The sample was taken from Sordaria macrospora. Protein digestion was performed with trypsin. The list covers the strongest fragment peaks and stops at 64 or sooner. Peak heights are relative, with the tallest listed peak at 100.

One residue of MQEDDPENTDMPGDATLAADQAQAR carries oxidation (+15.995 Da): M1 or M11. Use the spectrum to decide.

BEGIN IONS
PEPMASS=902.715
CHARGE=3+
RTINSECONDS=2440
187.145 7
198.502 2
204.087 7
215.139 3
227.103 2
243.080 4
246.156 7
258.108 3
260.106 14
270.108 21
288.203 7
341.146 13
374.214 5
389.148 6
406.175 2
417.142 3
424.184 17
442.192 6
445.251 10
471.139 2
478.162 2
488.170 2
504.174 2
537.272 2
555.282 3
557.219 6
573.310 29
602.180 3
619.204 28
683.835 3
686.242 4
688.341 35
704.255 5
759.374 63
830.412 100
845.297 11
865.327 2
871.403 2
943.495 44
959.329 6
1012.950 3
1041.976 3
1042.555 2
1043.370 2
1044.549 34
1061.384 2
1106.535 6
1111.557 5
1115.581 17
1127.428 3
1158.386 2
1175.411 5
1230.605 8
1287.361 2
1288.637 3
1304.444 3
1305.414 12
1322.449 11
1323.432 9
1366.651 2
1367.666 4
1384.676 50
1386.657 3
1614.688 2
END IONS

The site is M11, that is, MQEDDPENTDM(ox)PGDATLAADQAQAR. Ion(s) b2 at 260.106, b5 at 619.204 and b7 at 845.297: match for M11, no match for M1.

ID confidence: 99%
Fragment annotation: 830.412 -> y8, 759.374 -> y7, 1384.676 -> y14, 943.495 -> y9, 688.341 -> y6, 1044.549 -> y10, 573.310 -> y5, 619.204 -> b5, 270.108 -> internal-PGD, 1115.581 -> y11, 260.106 -> b2, 341.146 -> internal-PEN, 1305.414 -> b11-NH3, 1322.449 -> b11, 845.297 -> b7, 445.251 -> y4, 1230.605 -> y12, 187.145 -> internal-TL-CO, 246.156 -> y2, 442.192 -> internal-PENT, 389.148 -> b3, 557.219 -> internal-PENTD, 374.214 -> y3, 704.255 -> internal-PENTDM(ox), 1175.411 -> b10, 1367.666 -> y14-NH3, 243.080 -> b2-NH3, 683.835 -> y14-H2O 2+, 215.139 -> internal-TL, 1304.444 -> b11-H2O, 602.180 -> b5-NH3, 417.142 -> internal-DM(ox)PG, 258.108 -> internal-QE, 504.174 -> b4, 227.103 -> internal-PE, 1158.386 -> b10-NH3, 478.162 -> internal-NTDM(ox), 1043.370 -> b9-NH3